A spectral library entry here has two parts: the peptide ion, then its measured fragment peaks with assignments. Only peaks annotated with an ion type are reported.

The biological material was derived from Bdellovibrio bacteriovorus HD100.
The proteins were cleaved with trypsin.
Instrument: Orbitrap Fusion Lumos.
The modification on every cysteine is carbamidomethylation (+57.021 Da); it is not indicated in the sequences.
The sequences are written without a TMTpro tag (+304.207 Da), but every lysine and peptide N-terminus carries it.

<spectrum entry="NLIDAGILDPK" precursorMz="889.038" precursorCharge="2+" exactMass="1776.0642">
<moz>305.214 419.256 451.318 504.345 532.340 548.371 617.427 645.423 663.398 760.451 776.482 831.490 880.029 973.596 1001.590 1017.623 1114.679 1132.659 1229.703</moz>
<relInt>0.06 0.15 0.11 0.04 0.15 1.00 0.03 0.14 0.07 0.22 0.03 0.06 0.03 0.03 0.15 0.03 0.05 0.03 0.36</relInt>
<ion>"cleaved tag" "b1" "y1" "a2" "b2" "y2" "a3" "b3" "y3" "b4" "y4" "b5" "prec-H2O++" "a7" "b7" "y7" "b8" "y8" "b9"</ion>
</spectrum>
Confidence: 0.99

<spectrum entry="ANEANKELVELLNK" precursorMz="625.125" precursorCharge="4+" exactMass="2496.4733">
<moz>305.214 451.319 490.294 565.361 618.861 619.330 678.446 683.383 690.371 739.925 789.461 853.981 920.568</moz>
<relInt>0.23 0.52 0.11 0.58 0.16 0.29 0.25 1.00 0.17 0.47 0.21 0.36 0.09</relInt>
<ion>"cleaved tag" "y1" "b2" "y2" "b6++" "b3" "y3" "b7++" "b4" "b8++" "b9++" "b10++" "y5"</ion>
</spectrum>
Confidence: 0.85
Other contenders: ANEANKELVEILNK, probability 0.15